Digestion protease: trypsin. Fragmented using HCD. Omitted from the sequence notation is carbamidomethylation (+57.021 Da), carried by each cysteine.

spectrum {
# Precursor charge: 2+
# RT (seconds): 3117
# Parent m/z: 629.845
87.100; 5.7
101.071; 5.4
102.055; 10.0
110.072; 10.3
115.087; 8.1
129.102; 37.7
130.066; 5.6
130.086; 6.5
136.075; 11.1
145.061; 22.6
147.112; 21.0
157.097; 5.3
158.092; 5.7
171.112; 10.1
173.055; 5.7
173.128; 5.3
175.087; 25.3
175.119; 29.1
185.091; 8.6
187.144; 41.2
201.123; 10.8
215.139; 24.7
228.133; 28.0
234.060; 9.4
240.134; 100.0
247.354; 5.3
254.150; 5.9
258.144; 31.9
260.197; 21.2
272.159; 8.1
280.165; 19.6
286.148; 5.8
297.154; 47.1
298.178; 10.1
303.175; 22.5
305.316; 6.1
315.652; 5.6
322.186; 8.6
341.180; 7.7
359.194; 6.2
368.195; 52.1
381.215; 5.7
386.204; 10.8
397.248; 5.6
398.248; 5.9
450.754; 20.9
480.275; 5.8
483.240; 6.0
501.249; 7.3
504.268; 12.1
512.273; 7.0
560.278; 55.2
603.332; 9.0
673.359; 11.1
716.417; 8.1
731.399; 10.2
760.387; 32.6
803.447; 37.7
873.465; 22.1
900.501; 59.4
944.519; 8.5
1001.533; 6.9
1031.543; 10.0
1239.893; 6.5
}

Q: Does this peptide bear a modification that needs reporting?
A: Yes, report carbamylation on the N-terminus.

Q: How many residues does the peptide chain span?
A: It has 11 residues.

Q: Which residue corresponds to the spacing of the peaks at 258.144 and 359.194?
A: The gap is 101.050, which matches threonine (T), residue mass 101.048.

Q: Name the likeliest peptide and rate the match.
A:
1. (+43.01)-TITPSLVDELK [0.90]

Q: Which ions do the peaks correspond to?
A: immonium E (102.055), y1-H2O (129.102), y1-NH3 (130.086), b1 (145.061), y1 (147.112), b2-H2O (240.134), b2 (258.144), y2 (260.197), internal-PSL-H2O (280.165), internal-PSL (298.178), b3-H2O (341.180), b3 (359.194), y8(2+) (450.754), y4 (504.268), internal-PSLVD (512.273), y5 (603.332), y6 (716.417), y7 (803.447), y8 (900.501)

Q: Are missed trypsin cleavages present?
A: Zero missed sites.